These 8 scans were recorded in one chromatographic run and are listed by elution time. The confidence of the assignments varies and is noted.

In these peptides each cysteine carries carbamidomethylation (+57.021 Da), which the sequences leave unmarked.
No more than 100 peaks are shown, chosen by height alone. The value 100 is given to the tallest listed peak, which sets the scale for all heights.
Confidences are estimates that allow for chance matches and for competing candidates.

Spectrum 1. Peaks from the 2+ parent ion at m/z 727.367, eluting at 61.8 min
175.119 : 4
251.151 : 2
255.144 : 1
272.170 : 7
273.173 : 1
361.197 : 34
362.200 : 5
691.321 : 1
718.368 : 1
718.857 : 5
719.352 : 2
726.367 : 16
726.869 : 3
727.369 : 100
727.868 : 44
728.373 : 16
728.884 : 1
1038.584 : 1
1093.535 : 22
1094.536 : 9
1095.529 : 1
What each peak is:
175.12	y1 +R
361.20	y2 +W
691.32	y5 +TND
251.15	b2 +LH
1093.54	b9
718.37	precursor-18^2
718.86	precursor-17^2
727.37	precursor^2
362.20	y2 isotope
727.87	precursor^2 isotope
728.37	precursor^2 2nd isotope
1094.54	b9 isotope
Leading candidate: LHQIRDTNDWR, probability 0.85

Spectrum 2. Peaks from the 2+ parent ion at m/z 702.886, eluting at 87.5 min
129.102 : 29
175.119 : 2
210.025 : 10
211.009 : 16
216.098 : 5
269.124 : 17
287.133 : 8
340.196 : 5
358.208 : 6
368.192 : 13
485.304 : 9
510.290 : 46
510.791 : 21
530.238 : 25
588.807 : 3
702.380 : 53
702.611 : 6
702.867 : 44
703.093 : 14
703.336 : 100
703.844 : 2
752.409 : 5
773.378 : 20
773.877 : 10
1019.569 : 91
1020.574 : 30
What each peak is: -
Leading candidate: no confident match

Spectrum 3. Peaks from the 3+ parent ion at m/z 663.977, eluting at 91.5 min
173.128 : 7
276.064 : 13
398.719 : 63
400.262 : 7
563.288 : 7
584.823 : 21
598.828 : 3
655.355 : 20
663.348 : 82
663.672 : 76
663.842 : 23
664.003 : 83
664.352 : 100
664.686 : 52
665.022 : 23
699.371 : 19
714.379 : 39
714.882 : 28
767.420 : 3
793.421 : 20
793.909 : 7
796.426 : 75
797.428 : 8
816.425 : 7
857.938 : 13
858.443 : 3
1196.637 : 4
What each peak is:
816.43	y7
714.38	y13^2
793.42	y15^2 +SA
857.94	y16^2 +E
276.06	b2 +DC
714.88	y13^2 isotope
858.44	y16^2 isotope
Leading candidate: DCESAPVTADKPAQMIEK, probability 0.60

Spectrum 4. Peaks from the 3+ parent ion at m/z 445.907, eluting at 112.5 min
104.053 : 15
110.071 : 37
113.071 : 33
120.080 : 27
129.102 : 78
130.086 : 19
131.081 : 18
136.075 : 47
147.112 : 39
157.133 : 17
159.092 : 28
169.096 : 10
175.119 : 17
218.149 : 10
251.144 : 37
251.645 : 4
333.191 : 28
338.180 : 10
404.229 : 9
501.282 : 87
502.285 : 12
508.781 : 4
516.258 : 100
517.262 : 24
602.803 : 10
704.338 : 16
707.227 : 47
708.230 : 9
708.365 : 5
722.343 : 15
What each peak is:
147.11	y1 +K
333.19	y2 +W
404.23	y3 +A
501.28	y4 +P
251.14	y4^2
722.34	b7
129.10	y1-18
130.09	y1-17
704.34	b7-18
169.10	PA internal
110.07	imm(H)
159.09	imm(W)
251.65	y4^2 isotope
502.29	y4 isotope
Leading candidate: TPHDVTALPAWK, probability 0.90

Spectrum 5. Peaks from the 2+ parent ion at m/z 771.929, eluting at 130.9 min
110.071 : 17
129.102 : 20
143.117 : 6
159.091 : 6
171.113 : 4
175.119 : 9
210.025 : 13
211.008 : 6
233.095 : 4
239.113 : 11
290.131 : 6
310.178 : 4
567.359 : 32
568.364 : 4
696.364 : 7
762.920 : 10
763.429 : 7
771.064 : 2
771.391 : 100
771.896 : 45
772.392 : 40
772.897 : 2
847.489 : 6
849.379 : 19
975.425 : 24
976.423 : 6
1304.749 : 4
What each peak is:
310.18	y2 +YK
847.49	y7
1304.75	y12
239.11	b2 +HT
696.36	b7
129.10	y1-18
762.92	precursor-18^2
110.07	imm(H)
763.43	precursor-18^2 isotope
Leading candidate: HTTGTVVPVELVYK, probability 0.60

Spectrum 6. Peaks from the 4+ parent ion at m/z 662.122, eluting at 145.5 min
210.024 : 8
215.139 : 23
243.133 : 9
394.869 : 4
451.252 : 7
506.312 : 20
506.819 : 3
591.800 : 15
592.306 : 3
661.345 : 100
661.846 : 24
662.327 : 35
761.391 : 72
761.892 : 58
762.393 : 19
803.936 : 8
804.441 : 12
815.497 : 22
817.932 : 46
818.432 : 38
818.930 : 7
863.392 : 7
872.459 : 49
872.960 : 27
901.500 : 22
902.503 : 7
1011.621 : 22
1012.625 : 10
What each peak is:
815.50	y7
1011.62	y9 +PV
506.31	y9^2
591.80	b10^2
394.87	b10^3
761.39	b13^2 +PIE
817.93	b14^2 +L
215.14	IE-28 internal
243.13	IE internal
506.82	y9^2 isotope
592.31	b10^2 isotope
761.89	b13^2 isotope
762.39	b13^2 2nd isotope
818.43	b14^2 isotope
818.93	b14^2 2nd isotope
1012.63	y9 isotope
Leading candidate: RGKDESRPQQPIELPVTNNLILK, probability 0.60

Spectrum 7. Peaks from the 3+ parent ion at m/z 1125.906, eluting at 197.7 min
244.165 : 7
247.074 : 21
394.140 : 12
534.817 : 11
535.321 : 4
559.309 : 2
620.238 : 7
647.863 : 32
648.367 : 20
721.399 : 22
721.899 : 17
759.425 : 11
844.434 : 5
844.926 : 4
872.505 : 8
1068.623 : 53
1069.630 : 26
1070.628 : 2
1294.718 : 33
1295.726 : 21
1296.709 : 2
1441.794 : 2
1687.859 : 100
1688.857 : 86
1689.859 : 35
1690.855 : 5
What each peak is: -
Leading candidate: no peptide assigned

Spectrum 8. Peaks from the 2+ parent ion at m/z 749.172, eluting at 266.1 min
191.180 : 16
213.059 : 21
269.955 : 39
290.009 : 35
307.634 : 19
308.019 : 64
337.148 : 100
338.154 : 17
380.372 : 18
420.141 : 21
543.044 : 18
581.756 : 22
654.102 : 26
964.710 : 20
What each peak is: -
Leading candidate: no confident match

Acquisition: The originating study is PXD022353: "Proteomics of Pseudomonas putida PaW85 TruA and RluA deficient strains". The sample was obtained from Pseudomonas putida KT2440. The sample: strain: PaW85 (KT2440 isogenic); material: whole cells; genotype: rluA deletion; medium: M9 glucose + casamino acids; time: mid-log phase. The protein sample was treated with trypsin for digestion. Instrument | LTQ Orbitrap XL.